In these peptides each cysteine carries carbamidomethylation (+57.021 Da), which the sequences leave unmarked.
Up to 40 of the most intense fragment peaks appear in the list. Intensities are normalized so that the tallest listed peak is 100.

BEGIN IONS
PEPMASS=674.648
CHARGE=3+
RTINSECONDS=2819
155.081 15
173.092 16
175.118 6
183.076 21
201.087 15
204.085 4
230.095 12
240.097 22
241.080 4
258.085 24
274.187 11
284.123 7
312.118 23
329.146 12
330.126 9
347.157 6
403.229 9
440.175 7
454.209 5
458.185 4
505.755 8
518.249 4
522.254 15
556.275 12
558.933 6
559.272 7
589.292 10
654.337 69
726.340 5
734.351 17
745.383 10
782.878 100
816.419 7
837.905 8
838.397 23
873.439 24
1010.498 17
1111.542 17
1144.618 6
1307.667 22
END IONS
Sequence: EAEQPCPVTHGAGVADEVR (99%)
Modified residues: only the fixed ones; Molecular formula: C83H132N26O31S; Theoretical neutral mass: 2020.9273 Da; Matched intensity: 78%; Bonds covered: 14 of 18; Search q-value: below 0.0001; Protein's organism: Cricetulus griseus; Order taken from the database: E1-A2, P7-V8, G13-V14, A15-D16
Peak annotations: a(2) = 173.09; y(1) = 175.12; b(2)-H2O = 183.08; b(2) = 201.09; y(2) = 274.19; b(3)-H2O = 312.12; int. AEQ = 329.15; b(3) = 330.13; y(3) = 403.23; b(4)-H2O = 440.18; int. PCPV = 454.21; b(4) = 458.19; y(10)²⁺ = 505.76; y(11)²⁺ = 556.28; y(5) = 589.29; y(13)²⁺ = 654.34; y(14)²⁺ = 734.35; y(7) = 745.38; y(15)²⁺ = 782.88; y(8) = 816.42; y(16)-H2O²⁺ = 837.91; y(16)-NH3²⁺ = 838.40; y(9) = 873.44; y(10) = 1010.50; y(11) = 1111.54; y(13) = 1307.67

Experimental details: Origin (species): Cricetulus griseus. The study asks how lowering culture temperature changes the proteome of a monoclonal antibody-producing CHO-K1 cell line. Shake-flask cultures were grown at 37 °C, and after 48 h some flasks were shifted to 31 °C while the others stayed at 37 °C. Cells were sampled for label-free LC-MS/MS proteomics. Recorded for this sample: strain: CHO-K1 (monoclonal antibody producing); material: cells; medium: SFM-II; treatment: 37 °C (no shift). Digest: trypsin. These are HCD spectra acquired on Orbitrap Eclipse.